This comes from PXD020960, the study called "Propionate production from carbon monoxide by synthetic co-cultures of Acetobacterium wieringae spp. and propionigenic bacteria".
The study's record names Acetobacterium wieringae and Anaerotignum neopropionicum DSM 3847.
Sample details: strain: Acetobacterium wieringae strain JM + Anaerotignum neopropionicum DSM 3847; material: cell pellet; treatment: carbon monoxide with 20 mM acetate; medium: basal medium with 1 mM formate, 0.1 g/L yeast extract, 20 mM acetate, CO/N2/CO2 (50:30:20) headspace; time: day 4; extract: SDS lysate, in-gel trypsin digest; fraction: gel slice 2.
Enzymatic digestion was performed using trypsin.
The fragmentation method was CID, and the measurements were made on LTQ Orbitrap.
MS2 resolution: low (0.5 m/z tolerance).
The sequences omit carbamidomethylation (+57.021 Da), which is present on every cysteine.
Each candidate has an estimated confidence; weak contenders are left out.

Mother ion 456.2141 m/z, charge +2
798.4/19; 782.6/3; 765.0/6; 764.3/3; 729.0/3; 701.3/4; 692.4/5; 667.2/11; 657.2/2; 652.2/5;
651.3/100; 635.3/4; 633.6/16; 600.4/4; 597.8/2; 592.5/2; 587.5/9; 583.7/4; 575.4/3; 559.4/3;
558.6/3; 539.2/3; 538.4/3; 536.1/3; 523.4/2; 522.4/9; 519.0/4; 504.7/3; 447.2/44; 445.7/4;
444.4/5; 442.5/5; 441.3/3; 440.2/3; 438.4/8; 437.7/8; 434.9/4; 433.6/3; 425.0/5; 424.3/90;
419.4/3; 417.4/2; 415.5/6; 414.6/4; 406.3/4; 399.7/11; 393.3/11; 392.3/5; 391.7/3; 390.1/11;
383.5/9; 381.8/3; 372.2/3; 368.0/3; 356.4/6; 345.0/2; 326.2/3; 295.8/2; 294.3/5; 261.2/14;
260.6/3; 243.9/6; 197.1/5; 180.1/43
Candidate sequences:
1. LM[Oxidation]EEVM[Oxidation]K [99%]
Chemical formula: C37H66N8O14S2
Calculated monoisotopic mass: 910.4140 Da
Backbone bonds with an ion: 5 of 6
Source protein: Propanediol utilization microcompartment protein PduB (pduB, A0A1F2PF52)
Order not shown by the fragments: M6-K7
Peak labels: 261.2: b2, 294.3: y2, 372.2: b3-18, 390.1: b3, 393.3: y3, 399.7: y6^2, 447.2: p-18^2, 522.4: y4, 523.4: y4 M+1, 600.4: b5-18, 651.3: y5, 652.2: y5 M+1, 798.4: y6